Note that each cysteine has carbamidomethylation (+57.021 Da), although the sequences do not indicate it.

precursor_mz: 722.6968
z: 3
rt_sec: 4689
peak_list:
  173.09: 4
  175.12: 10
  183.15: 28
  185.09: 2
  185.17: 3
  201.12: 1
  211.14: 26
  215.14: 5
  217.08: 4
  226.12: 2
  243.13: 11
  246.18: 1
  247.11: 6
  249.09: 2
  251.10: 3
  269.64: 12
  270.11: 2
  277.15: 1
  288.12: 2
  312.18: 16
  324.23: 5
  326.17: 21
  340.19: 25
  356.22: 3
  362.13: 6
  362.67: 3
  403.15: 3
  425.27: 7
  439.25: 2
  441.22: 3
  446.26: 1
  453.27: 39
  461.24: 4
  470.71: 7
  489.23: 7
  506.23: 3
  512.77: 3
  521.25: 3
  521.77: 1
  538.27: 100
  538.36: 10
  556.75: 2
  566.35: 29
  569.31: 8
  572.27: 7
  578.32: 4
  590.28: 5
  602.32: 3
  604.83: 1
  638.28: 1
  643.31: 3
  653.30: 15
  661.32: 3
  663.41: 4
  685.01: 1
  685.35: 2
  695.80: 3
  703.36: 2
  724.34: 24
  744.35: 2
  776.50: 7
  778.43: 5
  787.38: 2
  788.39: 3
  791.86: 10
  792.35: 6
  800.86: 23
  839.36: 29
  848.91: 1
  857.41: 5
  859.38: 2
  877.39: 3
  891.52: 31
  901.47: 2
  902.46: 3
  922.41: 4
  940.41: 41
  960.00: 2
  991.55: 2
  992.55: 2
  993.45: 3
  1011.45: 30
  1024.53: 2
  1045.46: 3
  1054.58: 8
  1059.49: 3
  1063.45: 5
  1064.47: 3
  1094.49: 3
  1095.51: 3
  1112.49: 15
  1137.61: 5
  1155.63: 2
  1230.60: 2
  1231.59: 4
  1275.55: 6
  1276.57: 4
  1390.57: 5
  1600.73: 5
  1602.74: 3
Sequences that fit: {"LPIEIPLDYTATDADPEHR": "almost certain"}
PTMs: none | Chemical formula: C96H148N24O33 | Monoisotopic mass: 2165.0641 Da | Error: +2.1 ppm | Explained intensity: 83% | Bond coverage: 16 of 18 | Protein's organism: Nasonia vitripennis | Observed mass: 2165.069 Da | Order taken from the database: L1-P2, P6-L7
Peak assignments: y4 (538.27) | y8 (940.41) | b4 (453.27) | b8 (891.52) | y9 (1011.45) | y7 (839.36) | b5 (566.35) | a2 (183.15) | b2 (211.14) | internal PIE (340.19) | y6 (724.34) | y14 2+ (800.86) | internal PLD (326.17) | y2 (312.18) | y10 (1112.49) | y5 (653.30) | y4 2+ (269.64) | internal IE (243.13) | a5 (538.36) | y1 (175.12) | y14-H2O 2+ (791.86) | b9 (1054.58) | b7 (776.50) | y8 2+ (470.71) | a4 (425.27) | internal PLDY (489.23) | y14-NH3 2+ (792.35) | y11 (1275.55) | b10-H2O (1137.61) | y12 (1390.57) | internal IE-CO (215.14) | y14 (1600.73) | y15 2+ (857.41) | b3 (324.23) | internal PLDYT (590.28) | internal TA (173.09) | y8-H2O (922.41) | internal TD (217.08) | y12 2+ (695.80) | internal IEI (356.22) | internal TDAD (403.15) | y6 2+ (362.67) | y3 (441.22) | y4-NH3 (521.25) | y10-H2O (1094.49) | y9 2+ (506.23) | internal IPLD (439.25) | y10 2+ (556.75) | b10 (1155.63) | internal ATD-H2O (270.11) | internal ATD (288.12) | y11 2+ (638.28)

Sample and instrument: The analysed material came from Nasonia vitripennis. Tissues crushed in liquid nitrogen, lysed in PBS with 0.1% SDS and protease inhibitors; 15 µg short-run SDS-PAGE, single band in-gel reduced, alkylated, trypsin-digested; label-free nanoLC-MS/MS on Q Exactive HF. Proteins were subjected to digestion with trypsin. The instrument in this experiment was Q Exactive HF.